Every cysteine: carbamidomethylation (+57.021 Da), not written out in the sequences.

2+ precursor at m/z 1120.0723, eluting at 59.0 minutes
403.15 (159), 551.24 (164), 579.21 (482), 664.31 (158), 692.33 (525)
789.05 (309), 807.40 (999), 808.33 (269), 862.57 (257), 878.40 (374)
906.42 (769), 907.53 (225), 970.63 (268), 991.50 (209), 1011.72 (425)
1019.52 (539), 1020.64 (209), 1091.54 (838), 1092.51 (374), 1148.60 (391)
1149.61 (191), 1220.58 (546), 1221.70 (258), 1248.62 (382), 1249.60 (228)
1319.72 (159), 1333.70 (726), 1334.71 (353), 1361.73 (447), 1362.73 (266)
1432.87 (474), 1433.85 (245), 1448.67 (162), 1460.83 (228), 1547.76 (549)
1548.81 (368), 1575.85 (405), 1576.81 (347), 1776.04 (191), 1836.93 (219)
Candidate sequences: none found

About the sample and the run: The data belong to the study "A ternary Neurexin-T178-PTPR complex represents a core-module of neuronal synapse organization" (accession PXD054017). The study covers Mus musculus and Rattus norvegicus. The sample: material: brain membrane fraction; treatment: affinity purification with anti-XKR6; method: Orbitrap Elite, CID top10. Protein cleavage by trypsin. The fragment scans are low resolution (about ±0.5 m/z).